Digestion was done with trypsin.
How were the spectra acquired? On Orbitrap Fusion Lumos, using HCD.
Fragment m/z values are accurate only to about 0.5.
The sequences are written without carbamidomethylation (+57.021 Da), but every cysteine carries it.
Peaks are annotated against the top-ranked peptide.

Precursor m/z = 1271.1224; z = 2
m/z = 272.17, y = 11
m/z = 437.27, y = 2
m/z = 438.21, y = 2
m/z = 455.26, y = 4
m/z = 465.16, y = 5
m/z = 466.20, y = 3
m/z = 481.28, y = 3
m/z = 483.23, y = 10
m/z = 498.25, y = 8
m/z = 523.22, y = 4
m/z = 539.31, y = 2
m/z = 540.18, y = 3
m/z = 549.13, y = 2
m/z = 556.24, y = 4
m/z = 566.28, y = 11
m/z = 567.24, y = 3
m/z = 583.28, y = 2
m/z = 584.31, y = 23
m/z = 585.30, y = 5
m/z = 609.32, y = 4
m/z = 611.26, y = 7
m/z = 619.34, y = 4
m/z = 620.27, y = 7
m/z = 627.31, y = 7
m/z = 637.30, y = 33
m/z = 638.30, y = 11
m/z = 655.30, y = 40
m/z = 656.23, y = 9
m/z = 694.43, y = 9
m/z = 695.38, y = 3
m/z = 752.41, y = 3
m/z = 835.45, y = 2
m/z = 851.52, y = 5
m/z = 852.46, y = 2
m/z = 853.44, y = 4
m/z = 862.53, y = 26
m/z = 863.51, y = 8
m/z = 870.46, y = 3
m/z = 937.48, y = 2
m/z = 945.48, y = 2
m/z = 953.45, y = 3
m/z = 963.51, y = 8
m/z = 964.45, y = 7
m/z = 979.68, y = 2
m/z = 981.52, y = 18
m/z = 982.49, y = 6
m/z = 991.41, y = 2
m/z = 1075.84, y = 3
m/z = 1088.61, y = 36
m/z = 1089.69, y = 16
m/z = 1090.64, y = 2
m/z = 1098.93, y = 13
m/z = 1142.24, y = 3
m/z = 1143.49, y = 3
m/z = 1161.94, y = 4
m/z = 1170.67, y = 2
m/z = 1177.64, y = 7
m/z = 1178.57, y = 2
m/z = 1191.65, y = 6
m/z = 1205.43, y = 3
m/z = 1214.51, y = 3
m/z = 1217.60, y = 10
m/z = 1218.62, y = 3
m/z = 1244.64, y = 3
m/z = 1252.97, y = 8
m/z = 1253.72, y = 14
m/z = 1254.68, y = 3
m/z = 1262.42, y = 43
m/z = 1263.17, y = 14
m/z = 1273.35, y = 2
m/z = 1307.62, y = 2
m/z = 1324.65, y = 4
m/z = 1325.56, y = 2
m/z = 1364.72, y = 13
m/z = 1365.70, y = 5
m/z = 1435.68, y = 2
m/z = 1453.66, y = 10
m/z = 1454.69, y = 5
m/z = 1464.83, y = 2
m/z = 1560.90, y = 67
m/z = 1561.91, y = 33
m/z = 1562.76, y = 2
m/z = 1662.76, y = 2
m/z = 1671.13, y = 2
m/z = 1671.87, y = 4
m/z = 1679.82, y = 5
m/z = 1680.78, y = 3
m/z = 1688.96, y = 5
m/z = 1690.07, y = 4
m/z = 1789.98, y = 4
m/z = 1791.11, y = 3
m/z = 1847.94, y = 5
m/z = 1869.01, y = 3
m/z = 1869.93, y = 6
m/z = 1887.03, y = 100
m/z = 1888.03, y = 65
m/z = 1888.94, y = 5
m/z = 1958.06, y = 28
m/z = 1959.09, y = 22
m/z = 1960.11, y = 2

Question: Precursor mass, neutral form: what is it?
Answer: It comes to 2540.230 Da, via (m/z − 1.00728) × 2.

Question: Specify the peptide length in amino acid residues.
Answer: Peptide length = 24 residues.

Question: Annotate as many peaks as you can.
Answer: 272.17 [y2], 498.25 [y4], 694.43 [y6], 862.53 [y8], 991.41 [y9], 1088.61 [y10], 1217.60 [y11], 1364.72 [y12], 1560.90 [y14], 1688.96 [y15], 1789.98 [y16], 1887.03 [y17], 1958.06 [y18], 979.68 [y18^2], 1098.93 [y20^2], 1142.24 [y21^2], 1170.67 [y22^2], 483.23 [b5], 584.31 [b6], 655.30 [b7], 752.41 [b8], 853.44 [b9], 981.52 [b10], 1177.64 [b12], 1324.65 [b13], 1453.66 [b14], 1679.82 [b16], 1847.94 [b18], 481.28 [y4-NH3], 1671.87 [y15-NH3], 1869.01 [y17-H2O], 1869.93 [y17-NH3], 465.16 [b5-H2O], 566.28 [b6-H2O], 637.30 [b7-H2O], 835.45 [b9-H2O], 963.51 [b10-H2O], 1307.62 [b13-NH3], 1435.68 [b14-H2O], 1662.76 [b16-NH3], 455.26 [a5], 556.24 [a6], 627.31 [a7], 953.45 [a10], 1262.42 [precursor-H2O^2], 585.30 [b6 M+1], 656.23 [b7 M+1], 695.38 [y6 M+1], 863.51 [y8 M+1], 982.49 [b10 M+1], 1089.69 [y10 M+1], 1178.57 [b12 M+1], 1218.62 [y11 M+1], 1325.56 [b13 M+1], 1365.70 [y12 M+1], 1454.69 [b14 M+1], 1561.91 [y14 M+1], 1680.78 [b16 M+1], 1690.07 [y15 M+1], 1791.11 [y16 M+1], 1888.03 [y17 M+1], 1959.09 [y18 M+1]

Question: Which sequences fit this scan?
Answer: NSGSHTAPTQPVFEPEPAPVPEPR
Confidence in the match: confident
Competing matches: -

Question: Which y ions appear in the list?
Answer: y2, y4, y6, y8, y9, y10, y11, y12, y14, y15, y16, y17, y18, y20, y21 and y22.

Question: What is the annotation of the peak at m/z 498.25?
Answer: At m/z 498.25: y4, corresponding to the last 4 residues (PEPR), charge 1+.